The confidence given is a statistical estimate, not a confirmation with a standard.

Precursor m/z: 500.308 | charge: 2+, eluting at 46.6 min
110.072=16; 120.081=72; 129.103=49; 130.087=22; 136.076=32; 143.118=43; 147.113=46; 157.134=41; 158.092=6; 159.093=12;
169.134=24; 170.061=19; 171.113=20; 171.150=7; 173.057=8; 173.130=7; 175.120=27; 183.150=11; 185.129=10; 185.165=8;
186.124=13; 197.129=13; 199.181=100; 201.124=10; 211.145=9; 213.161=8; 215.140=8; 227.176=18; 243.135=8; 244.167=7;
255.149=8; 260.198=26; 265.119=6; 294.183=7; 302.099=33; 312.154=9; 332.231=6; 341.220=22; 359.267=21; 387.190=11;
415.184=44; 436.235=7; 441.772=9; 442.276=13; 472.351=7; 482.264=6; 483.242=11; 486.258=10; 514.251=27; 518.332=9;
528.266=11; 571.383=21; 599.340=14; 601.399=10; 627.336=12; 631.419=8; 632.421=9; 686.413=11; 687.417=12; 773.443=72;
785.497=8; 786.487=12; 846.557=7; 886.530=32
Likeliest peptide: ILGDEIVLK
P(correct): 99%
Modified residues: none
Elemental formula: C46H82N10O14
Monoisotopic mass: 998.6012 Da
Intensity explained: 41%
Bond coverage: 7 of 8
Order taken from the database: G3-D4
Interpreted peaks: 199.181: a2, 773.443: y7, 129.103: y1-H2O, 147.113: y1, 415.184: LGDE internal, 302.099: GDE internal, 886.530: y8, 260.198: y2, 130.087: y1-NH3, 359.267: y3, 227.176: b2, 528.266: b5, 601.399: y5, 472.351: y4

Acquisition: Digestion: trypsin. Ion dissociation was performed by HCD.